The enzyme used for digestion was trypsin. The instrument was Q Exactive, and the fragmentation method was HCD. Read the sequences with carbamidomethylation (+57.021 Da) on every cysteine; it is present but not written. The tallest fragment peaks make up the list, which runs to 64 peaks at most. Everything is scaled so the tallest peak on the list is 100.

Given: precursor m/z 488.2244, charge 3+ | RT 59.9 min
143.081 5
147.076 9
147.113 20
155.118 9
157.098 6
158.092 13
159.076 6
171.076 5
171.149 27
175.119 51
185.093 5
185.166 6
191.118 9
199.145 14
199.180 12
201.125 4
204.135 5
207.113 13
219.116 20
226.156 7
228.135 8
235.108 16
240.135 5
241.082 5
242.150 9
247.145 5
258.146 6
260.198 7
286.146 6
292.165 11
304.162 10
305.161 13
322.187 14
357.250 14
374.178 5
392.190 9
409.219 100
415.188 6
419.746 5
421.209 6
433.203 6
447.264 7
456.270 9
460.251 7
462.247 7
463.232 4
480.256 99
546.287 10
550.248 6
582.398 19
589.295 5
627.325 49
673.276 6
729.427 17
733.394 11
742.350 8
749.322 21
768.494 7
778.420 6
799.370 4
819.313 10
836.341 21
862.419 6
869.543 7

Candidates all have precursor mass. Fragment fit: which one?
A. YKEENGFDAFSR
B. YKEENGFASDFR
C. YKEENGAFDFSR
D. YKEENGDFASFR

Result: D, YKEENGDFASFR. b and y ions matched to peaks: 8 for A, 7 for B, 7 for C and 11 for D.

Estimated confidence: high, 99%
Fragment ions: 158.09: y1-17 | 159.08: internal AS | 175.12: y1 | 207.11: internal SF-28 | 235.11: internal SF | 240.14: internal KE-18 | 258.15: internal KE | 292.17: b2 | 305.16: y2-17 | 322.19: y2 | 392.19: y3-17 | 409.22: y3 | 421.21: b3 | 462.25: y4-18 | 463.23: y4-17 | 480.26: y4 | 550.25: b4 | 627.33: y5 | 742.35: y6 | 799.37: y7 | 819.31: b7-17 | 836.34: b7
Apparently also in the isolation window: SSTTSMTSVPKPLK, charge 3, m/z 488.60; its peaks: 147.11: y1 | 260.20: y2 | 357.25: y3 | 582.40: y5 | 768.49: y7 | 869.54: y8